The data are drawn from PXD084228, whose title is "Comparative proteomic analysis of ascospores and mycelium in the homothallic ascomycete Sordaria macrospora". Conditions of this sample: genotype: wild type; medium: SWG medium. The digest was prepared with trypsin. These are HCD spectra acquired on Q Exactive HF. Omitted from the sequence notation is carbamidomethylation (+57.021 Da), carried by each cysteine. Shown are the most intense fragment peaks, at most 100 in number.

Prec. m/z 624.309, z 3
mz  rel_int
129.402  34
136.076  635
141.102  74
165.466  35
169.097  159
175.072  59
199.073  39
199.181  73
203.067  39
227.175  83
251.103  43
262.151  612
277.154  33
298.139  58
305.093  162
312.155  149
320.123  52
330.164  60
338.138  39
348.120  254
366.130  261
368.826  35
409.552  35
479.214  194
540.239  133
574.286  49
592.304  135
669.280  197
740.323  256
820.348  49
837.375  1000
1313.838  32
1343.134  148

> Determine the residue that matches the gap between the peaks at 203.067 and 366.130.
The residue mass of tyrosine (Y) is 163.063, which matches the gap of 163.063.

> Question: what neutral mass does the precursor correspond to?
1869.905 Da, which is the difference m/z − 1.00728 multiplied by 3.

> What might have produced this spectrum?
DSYLILDTLPAEYDSR
ID confidence: 99%

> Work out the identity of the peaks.
Y immonium 136.076 | internal PA-CO 141.102 | internal PA 169.097 | a2 175.072 | internal LI-CO 199.181 | b2 203.067 | internal LI 227.175 | internal SY 251.103 | y2 262.151 | internal YL 277.154 | internal PAE 298.139 | internal LDT-H2O 312.155 | internal LDT 330.164 | a3 338.138 | b3-H2O 348.120 | b3 366.130 | b4 479.214 | y4 540.239 | b5-H2O 574.286 | b5 592.304 | y5 669.280 | y6 740.323 | y7-NH3 820.348 | y7 837.375

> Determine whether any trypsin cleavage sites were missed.
Count: 0.

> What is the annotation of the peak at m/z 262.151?
The peak at m/z 262.151 belongs to y2, i.e. the last 2 residues (SR), charge 1+.